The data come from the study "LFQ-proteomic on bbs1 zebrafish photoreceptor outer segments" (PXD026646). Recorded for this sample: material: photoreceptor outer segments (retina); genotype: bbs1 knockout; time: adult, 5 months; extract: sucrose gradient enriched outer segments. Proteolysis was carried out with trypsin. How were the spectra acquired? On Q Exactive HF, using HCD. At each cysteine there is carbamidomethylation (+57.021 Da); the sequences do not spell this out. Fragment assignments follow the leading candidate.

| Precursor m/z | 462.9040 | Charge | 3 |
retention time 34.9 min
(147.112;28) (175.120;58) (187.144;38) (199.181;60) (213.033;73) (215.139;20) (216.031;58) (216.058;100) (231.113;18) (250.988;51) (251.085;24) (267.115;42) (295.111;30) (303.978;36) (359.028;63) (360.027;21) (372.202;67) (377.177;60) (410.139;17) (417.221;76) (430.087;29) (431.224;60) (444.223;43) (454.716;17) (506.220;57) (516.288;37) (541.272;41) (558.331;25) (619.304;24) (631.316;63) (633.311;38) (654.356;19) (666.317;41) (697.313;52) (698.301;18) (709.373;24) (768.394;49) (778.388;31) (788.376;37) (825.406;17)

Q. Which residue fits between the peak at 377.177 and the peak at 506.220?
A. A residue mass of 129.043, that of glutamate (E), matches the observed gap of 129.043.

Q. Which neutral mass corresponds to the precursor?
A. Mass (neutral) 1385.690 Da, computed as (m/z − 1.00728) × 3.

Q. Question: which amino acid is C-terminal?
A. R, that is, arginine.

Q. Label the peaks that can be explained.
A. y1 = 175.120, y3 = 377.177, y4 = 506.220, y5 = 619.304, b5 = 541.272, b6 = 654.356, b7 = 768.394

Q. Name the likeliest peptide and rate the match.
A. SARPELNLESDR (very high, 99%)

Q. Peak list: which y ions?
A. y1, y3, y4 and y5.

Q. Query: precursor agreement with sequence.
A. The computed m/z is 462.9039; the error is therefore +0.2 ppm.